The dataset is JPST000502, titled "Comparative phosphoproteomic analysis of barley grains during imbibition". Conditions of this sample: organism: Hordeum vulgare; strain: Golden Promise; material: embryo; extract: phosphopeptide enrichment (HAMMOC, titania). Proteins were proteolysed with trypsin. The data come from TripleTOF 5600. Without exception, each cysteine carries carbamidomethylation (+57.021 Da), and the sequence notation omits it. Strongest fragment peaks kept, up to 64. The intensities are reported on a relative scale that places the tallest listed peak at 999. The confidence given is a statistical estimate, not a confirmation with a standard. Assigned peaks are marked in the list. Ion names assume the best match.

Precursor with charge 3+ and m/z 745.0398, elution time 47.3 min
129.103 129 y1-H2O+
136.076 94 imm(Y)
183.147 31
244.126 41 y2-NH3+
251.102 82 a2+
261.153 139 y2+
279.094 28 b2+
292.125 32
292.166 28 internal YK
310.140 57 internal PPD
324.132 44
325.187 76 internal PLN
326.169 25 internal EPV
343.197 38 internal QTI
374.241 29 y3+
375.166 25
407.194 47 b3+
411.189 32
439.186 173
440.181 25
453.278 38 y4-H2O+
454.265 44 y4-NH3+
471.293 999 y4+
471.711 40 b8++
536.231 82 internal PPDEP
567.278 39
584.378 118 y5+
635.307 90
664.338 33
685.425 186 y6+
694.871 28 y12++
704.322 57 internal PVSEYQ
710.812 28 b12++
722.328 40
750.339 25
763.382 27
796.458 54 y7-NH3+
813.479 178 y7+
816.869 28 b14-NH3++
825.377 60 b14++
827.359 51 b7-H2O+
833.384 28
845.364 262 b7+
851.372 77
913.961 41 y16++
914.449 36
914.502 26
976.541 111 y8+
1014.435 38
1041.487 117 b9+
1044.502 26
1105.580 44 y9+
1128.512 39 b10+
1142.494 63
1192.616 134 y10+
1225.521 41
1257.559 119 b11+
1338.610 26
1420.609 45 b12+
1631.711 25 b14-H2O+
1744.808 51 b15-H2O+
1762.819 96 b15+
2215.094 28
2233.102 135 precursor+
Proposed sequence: DYKPPDEPVSEYQTIPLNK
Conf.: high
Precursor error: +1.1 ppm
Intensity explained: 80%
Cleavages seen: 13 of 18
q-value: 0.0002
Measured neutral mass: 2232.098 Da
Residues whose order the peaks leave open: D1-Y2, P4-E7, N18-K19